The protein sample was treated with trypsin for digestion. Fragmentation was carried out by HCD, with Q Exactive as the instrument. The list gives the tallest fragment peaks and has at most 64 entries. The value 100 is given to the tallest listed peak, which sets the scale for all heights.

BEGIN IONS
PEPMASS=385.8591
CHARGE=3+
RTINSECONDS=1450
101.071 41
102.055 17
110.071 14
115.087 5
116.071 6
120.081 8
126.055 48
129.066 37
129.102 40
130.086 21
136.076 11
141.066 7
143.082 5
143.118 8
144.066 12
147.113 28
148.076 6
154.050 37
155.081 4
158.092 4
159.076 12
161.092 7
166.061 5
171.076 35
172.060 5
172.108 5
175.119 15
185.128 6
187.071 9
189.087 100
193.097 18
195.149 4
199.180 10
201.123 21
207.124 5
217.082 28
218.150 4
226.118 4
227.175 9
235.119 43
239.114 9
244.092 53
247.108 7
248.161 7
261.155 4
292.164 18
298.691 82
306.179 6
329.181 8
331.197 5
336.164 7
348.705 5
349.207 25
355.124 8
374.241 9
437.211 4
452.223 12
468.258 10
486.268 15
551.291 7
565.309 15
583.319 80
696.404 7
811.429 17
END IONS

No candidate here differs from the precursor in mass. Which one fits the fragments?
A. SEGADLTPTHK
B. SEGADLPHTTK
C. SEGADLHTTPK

(B)
Totals of matched b and y ions: 7 for A, 10 for B and 7 for C.

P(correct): 99%
Fragment ions: 102.055 imm. E | 110.071 imm. H | 116.071 y2-NH3 2+ | 129.102 y1-H2O | 130.086 y1-NH3 | 147.113 y1 | 189.087 a2 | 217.082 b2 | 244.092 internal GAD | 248.161 y2 | 292.164 y5 2+ | 331.197 y3-H2O | 336.164 internal PHT | 348.705 y6 2+ | 349.207 y3 | 437.211 internal PHTT | 468.258 y4-H2O | 486.268 y4 | 565.309 y5-H2O | 583.319 y5 | 696.404 y6 | 811.429 y7